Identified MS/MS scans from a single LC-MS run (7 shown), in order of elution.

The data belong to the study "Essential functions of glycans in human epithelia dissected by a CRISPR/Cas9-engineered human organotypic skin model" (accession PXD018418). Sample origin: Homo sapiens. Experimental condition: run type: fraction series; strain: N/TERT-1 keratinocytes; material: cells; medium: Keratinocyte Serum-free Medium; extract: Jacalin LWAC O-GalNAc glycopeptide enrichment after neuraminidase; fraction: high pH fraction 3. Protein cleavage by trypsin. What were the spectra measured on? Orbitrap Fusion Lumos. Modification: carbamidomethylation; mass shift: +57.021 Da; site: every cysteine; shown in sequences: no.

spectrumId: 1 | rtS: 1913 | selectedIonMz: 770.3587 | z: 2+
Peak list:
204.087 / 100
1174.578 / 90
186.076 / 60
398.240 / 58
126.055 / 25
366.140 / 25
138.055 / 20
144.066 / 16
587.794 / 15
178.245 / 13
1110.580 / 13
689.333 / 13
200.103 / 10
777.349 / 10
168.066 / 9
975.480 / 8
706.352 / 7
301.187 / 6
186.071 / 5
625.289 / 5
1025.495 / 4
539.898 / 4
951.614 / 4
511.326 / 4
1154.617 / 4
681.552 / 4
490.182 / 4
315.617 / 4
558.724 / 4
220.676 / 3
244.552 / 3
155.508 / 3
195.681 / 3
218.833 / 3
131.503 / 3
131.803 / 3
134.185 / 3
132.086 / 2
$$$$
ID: AQSM[+15.9949]ETLPPGK plus O-linked sugar of composition HexNAc1Hex1 (+365.132 Da), site not determined [fairly high, 90%]
Measured neutral mass: 1538.703 Da
Matched peaks: y3 301.187 | y4 398.240 | y5 511.326 | y9 975.480 | b2 200.103 | b7 777.349 | ox HexNAc fragment 138.055 | ox HexNAc fragment 144.066 | ox HexNAc-2H2O 168.066 | ox HexNAc-H2O 186.076 | ox HexNAc 204.087 | ox HexHexNAc 366.140 | Y0++ 587.794 | Y1++ 689.333 | Y0 1174.578

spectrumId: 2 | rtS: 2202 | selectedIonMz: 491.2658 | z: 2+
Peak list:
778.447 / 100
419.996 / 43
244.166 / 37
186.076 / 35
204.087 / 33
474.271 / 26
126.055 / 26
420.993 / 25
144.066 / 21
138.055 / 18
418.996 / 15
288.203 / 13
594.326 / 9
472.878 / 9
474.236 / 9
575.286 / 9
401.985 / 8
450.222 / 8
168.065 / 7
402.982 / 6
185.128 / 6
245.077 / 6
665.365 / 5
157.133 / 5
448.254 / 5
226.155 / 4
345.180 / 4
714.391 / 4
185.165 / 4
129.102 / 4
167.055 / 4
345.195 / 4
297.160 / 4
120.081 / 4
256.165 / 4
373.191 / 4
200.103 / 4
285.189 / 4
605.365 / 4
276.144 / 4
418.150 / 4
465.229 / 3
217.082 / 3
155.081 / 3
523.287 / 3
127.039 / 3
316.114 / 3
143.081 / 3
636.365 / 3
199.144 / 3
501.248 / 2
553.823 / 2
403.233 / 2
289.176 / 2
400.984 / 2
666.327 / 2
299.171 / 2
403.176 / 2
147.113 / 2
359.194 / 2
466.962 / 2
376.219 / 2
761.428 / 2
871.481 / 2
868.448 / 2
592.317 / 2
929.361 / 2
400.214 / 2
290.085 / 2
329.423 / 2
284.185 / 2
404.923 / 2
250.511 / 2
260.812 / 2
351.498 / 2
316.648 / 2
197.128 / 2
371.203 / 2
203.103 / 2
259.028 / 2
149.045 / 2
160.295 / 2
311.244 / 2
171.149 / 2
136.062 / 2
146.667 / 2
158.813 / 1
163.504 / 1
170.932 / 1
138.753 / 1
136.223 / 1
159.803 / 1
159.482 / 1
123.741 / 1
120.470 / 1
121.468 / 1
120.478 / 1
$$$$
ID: IAAFQT[+203.0794]K [fairly high, 90%]
Share of listed intensity explained: 40%
Protein match: Protein HEG homolog 1 (HEG1, Q9ULI3)
Measured neutral mass: 980.517 Da
Matched peaks: y1 147.113 | y3 376.219 | y4 523.287 | y5 594.326 | y6 665.365 | b2 185.128 | b3 256.165 | b4 403.233 | y1-H2O 129.102 | y3-NH3 359.194 | a2 157.133 | ox HexNAc fragment 138.055 | ox HexNAc fragment 144.066 | ox HexNAc-2H2O 168.065 | ox HexNAc-H2O 186.076 | ox HexNAc 204.087 | Y0 778.447 | imm. F 120.081

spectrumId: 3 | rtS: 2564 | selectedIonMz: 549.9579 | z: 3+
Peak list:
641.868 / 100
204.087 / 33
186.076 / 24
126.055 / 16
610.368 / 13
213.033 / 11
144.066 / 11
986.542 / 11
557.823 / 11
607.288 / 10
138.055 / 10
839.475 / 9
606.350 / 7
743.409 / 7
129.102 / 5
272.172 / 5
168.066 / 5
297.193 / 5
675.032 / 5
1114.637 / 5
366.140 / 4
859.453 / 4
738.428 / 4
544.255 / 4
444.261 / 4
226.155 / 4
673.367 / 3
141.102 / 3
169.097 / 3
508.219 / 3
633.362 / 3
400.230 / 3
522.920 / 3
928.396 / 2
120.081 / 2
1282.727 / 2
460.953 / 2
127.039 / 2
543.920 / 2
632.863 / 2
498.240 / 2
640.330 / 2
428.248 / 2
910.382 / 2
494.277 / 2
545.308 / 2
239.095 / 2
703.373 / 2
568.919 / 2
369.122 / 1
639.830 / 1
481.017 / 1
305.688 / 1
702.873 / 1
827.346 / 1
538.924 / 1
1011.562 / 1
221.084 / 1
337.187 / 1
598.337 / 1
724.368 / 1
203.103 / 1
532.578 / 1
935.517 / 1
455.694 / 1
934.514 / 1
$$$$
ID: APKFT[+365.1322]QPLQPR [fairly high, 90%]
Share of listed intensity explained: 74%
Protein match: Discoidin, CUB and LCCL domain-containing protein 2 (DCBLD2, Q96PD2)
Measured neutral mass: 1646.852 Da
Matched peaks: y2 272.172 | y3 400.230 | y5 610.368 | y5++ 305.688 | y6 738.428 | y7 839.475 | y8 986.542 | y9 1114.637 | y9++ 557.823 | y10++ 606.350 | b2 169.097 | b3 297.193 | b4 444.261 | b5 545.308 | b6 673.367 | b6++ 337.187 | b9 1011.562 | a2 141.102 | ox HexNAc fragment 138.055 | ox HexNAc fragment 144.066 | ox HexNAc-2H2O 168.066 | ox HexNAc-H2O 186.076 | ox HexNAc 204.087 | ox HexHexNAc 366.140 | Y0+++ 428.248 | Y0++ 641.868 | Y1++ 743.409 | Y0 1282.727 | PK internal 226.155 | imm. F 120.081

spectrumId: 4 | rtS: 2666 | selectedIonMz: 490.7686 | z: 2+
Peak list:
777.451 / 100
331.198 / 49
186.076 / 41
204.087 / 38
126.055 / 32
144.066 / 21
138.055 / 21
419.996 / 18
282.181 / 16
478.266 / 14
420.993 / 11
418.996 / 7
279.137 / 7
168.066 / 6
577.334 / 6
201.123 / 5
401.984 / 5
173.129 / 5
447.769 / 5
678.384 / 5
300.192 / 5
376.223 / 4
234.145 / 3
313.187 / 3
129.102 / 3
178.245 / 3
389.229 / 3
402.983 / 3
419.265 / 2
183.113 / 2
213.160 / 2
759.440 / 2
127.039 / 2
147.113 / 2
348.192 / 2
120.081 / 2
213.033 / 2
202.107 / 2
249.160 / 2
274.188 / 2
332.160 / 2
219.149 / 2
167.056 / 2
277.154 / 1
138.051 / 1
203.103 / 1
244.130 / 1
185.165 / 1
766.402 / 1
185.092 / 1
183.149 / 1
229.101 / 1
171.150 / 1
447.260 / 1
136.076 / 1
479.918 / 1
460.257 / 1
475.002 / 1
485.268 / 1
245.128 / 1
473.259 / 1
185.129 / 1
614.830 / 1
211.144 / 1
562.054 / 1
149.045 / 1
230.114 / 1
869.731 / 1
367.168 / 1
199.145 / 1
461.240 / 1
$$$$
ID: VTVFPSK + O-linked sugar of composition HexNAc1 (+203.079 Da) (site open) [fairly high, 90%]
Measured neutral mass: 979.523 Da
Matched peaks: y1 147.113 | y2 234.145 | y3 331.198 | y4 478.266 | y5 577.334 | y6 678.384 | b2 201.123 | b3 300.192 | b4 447.260 | y1-H2O 129.102 | y3-H2O 313.187 | y4-H2O 460.257 | y4-NH3 461.240 | b2-H2O 183.113 | b3-H2O 282.181 | a2 173.129 | a4 419.265 | ox HexNAc fragment 138.055 | ox HexNAc fragment 144.066 | ox HexNAc-2H2O 168.066 | ox HexNAc-H2O 186.076 | ox HexNAc 204.087 | Y0++ 389.229 | Y0 777.451 | PS internal 185.092 | FP internal 245.128 | FPS internal 332.160 | TVF internal 348.192 | imm. F 120.081

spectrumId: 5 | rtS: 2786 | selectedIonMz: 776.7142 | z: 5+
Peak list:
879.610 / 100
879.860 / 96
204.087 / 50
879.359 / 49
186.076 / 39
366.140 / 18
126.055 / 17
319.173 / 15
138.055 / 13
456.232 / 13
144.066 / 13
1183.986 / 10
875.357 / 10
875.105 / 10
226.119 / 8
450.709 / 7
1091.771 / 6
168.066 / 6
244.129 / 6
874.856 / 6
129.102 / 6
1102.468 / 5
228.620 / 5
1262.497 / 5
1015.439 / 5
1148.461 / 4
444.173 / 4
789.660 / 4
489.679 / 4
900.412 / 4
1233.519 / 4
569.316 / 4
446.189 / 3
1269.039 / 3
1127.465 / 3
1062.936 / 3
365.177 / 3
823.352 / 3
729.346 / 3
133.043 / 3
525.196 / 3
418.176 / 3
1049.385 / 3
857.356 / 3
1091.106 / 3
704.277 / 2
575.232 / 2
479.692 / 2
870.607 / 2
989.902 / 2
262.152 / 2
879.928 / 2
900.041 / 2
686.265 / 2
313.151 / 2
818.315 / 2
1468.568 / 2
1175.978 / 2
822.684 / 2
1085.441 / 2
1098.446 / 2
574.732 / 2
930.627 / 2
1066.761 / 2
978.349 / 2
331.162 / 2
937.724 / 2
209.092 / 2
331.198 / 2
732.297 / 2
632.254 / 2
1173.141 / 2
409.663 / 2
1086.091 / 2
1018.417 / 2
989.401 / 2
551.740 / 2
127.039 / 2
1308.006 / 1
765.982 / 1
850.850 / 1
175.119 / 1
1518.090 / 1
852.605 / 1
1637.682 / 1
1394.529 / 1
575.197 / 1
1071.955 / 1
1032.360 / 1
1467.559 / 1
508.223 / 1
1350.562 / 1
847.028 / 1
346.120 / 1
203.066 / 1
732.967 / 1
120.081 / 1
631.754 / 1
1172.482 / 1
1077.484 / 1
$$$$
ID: DKSDEENCAVATCRPDEFQCSDGNCIHGSR with O-linked sugar of composition HexNAc1Hex1 (+365.132 Da); the site is not settled [fairly high, 90%]
Measured neutral mass: 3878.535 Da
Matched peaks: y1 175.119 | y2 262.152 | y3 319.173 | y4 456.232 | y4++ 228.620 | y5 569.316 | y6 729.346 | y6++ 365.177 | y8 900.412 | y8++ 450.709 | y9 1015.439 | y9++ 508.223 | y10 1102.468 | y10++ 551.740 | y11 1262.497 | y11++ 631.754 | y18+++ 732.297 | y19+++ 765.982 | y20++ 1183.986 | y20+++ 789.660 | y21++ 1233.519 | y21+++ 822.684 | y22++ 1269.039 | y24+++ 937.724 | y28+++ 1091.106 | b2 244.129 | b3 331.162 | b4 446.189 | b5 575.232 | b6 704.277 | b7 818.315 | b7++ 409.663 | b8 978.349 | b8++ 489.679 | b9 1049.385 | b9++ 525.196 | b10 1148.461 | b10++ 574.732 | b17++ 989.401 | b18++ 1062.936 | b22++ 1308.006 | y10-NH3 1085.441 | b2-H2O 226.119 | b3-H2O 313.151 | b6-H2O 686.265 | b9-NH3 1032.360 | ox HexNAc fragment 138.055 | ox HexNAc fragment 144.066 | ox HexNAc-2H2O 168.066 | ox HexNAc-H2O 186.076 | ox HexNAc 204.087 | ox HexHexNAc 366.140 | Y0++++ 879.359 | SD internal 203.066 | NCA internal 346.120 | imm. F 120.081 | imm. C(cam) 133.043 | y11++ isotope 632.254 | Y0++++ isotope 879.610 | Y0++++ 2nd isotope 879.860 | b17++ isotope 989.902

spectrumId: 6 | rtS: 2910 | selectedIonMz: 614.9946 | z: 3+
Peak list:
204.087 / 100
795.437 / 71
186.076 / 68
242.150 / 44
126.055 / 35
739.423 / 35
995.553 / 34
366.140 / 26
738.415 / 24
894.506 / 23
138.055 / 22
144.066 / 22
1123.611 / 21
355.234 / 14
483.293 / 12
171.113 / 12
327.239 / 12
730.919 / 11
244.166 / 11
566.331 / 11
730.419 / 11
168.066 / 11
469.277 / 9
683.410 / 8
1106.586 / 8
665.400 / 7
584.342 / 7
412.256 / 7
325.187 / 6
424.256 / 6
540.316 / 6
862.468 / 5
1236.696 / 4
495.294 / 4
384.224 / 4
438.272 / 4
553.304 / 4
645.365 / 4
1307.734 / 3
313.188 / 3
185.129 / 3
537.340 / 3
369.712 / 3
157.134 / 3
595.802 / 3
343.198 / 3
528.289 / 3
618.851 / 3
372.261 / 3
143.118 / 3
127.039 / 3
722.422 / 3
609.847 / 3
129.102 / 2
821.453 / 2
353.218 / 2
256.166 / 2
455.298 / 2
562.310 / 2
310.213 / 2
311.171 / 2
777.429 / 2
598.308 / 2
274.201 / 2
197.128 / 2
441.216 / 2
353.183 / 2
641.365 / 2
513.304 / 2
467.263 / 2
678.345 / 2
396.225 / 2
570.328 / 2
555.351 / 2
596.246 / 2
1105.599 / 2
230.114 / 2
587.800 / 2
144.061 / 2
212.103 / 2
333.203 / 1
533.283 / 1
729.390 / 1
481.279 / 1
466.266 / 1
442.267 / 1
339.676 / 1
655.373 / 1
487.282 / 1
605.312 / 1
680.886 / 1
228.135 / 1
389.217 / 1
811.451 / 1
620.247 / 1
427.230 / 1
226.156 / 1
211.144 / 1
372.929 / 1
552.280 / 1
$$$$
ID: VAALQTVGPTAGPAPK with O-linked sugar of composition HexNAc1Hex1 (+365.132 Da) (unlocalised) [fairly high, 90%]
Measured neutral mass: 1841.962 Da
Matched peaks: y2 244.166 | y4 412.256 | y5 469.277 | y6 540.316 | y7 641.365 | y8 738.415 | y8++ 369.712 | y9 795.437 | y10 894.506 | y11 995.553 | y12 1123.611 | y12++ 562.310 | y13 1236.696 | y13++ 618.851 | y14 1307.734 | b2 171.113 | b3 242.150 | b4 355.234 | b5 483.293 | b6 584.342 | b7 683.410 | y1-H2O 129.102 | y2-H2O 226.156 | y9-H2O 777.429 | y9-H2O++ 389.217 | y12-H2O 1105.599 | y12-NH3 1106.586 | y12-H2O++ 553.304 | y13-H2O++ 609.847 | y14-H2O++ 645.365 | y15-H2O++ 680.886 | b5-NH3 466.266 | b6-H2O 566.331 | b7-H2O 665.400 | b8-H2O 722.422 | a2 143.118 | a4 327.239 | a5 455.298 | ox HexNAc fragment 138.055 | ox HexNAc fragment 144.066 | ox HexNAc-2H2O 168.066 | ox HexNAc-H2O 186.076 | ox HexNAc 204.087 | ox HexHexNAc 366.140 | Y0++ 739.423 | AL-CO internal 157.134 | AL internal 185.129 | QT-H2O internal 212.103 | QT internal 230.114 | AAL internal 256.166 | ALQ internal 313.188 | LQT-H2O internal 325.187 | LQT internal 343.198 | AALQ internal 384.224 | LQTV internal 442.267

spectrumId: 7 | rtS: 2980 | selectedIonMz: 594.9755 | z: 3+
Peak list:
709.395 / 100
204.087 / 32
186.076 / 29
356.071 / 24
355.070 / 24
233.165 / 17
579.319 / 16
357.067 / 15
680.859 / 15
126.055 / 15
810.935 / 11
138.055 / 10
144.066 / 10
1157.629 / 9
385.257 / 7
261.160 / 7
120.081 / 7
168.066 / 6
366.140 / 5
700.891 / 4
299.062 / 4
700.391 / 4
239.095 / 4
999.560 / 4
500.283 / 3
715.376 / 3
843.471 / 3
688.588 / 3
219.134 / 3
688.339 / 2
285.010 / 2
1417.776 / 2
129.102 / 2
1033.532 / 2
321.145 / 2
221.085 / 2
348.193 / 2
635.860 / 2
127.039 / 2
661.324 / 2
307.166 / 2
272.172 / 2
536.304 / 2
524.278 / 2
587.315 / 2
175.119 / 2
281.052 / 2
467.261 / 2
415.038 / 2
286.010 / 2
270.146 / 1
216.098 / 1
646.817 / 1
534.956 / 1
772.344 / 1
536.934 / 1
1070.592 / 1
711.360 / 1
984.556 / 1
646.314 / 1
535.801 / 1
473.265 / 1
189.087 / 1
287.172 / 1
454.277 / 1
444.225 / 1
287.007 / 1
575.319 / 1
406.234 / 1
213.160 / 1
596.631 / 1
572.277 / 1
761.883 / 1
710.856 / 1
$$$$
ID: FLSAGVKQSDLPR with O-linked sugar of composition HexNAc1Hex1 (+365.132 Da); the site is not settled [fairly high, 90%]
Measured neutral mass: 1781.905 Da
Matched peaks: y1 175.119 | y2 272.172 | y3 385.257 | y4 500.283 | y5 587.315 | y6 715.376 | y7 843.471 | y9 999.560 | y10 1070.592 | y10++ 535.801 | y11 1157.629 | y11++ 579.319 | y12++ 635.860 | b2 261.160 | b3 348.193 | b6 575.319 | b10 1033.532 | a2 233.165 | ox HexNAc fragment 138.055 | ox HexNAc fragment 144.066 | ox HexNAc-2H2O 168.066 | ox HexNAc-H2O 186.076 | ox HexNAc 204.087 | ox HexHexNAc 366.140 | Y0+++ 473.265 | Y0++ 709.395 | Y1++ 810.935 | Y0 1417.776 | QS internal 216.098 | imm. F 120.081